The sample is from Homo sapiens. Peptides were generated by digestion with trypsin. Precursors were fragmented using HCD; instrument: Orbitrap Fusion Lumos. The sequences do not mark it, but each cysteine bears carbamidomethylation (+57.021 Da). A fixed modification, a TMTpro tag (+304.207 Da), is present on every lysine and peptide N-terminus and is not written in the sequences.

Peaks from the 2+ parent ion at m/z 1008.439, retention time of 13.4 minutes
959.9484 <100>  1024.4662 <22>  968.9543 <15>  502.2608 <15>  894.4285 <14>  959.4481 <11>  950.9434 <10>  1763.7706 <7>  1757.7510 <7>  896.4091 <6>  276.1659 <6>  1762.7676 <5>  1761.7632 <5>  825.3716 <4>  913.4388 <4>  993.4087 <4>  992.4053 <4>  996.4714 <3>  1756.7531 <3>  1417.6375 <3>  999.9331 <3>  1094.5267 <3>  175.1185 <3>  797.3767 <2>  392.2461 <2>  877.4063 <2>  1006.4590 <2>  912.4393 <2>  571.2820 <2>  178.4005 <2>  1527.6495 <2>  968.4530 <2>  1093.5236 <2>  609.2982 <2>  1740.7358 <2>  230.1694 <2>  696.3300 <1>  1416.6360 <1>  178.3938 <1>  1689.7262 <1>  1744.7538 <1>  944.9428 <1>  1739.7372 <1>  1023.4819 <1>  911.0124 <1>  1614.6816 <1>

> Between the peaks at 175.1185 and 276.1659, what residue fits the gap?
Difference 101.0474, in line with threonine (T) (residue mass 101.0477).

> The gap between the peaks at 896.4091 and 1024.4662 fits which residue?
The separation is 128.0571, consistent with glutamine (Q) at residue mass 128.0586.

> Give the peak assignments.
175.12 = y1 +R; 276.17 = y2 +T; 502.26 = y4 +PE; 992.41 = y8; 392.25 = b1 +S; 609.30 = b3 +GC; 696.33 = b4 +S; 825.37 = b5 +E; 896.41 = b6 +A; 1024.47 = b7 +Q; 571.28 = y5-H3PO4; 797.38 = y7-H3PO4; 894.43 = y8-H3PO4; 1093.52 = y10-H3PO4; 1006.46 = b7-H2O; 1416.64 = b11-H3PO4; 996.47 = a7; 959.45 = p-H3PO4^2+; 993.41 = y8 isotope

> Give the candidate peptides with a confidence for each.
SGCSEAQPPES[+79.9663]PETR
ID confidence: near certain, 99%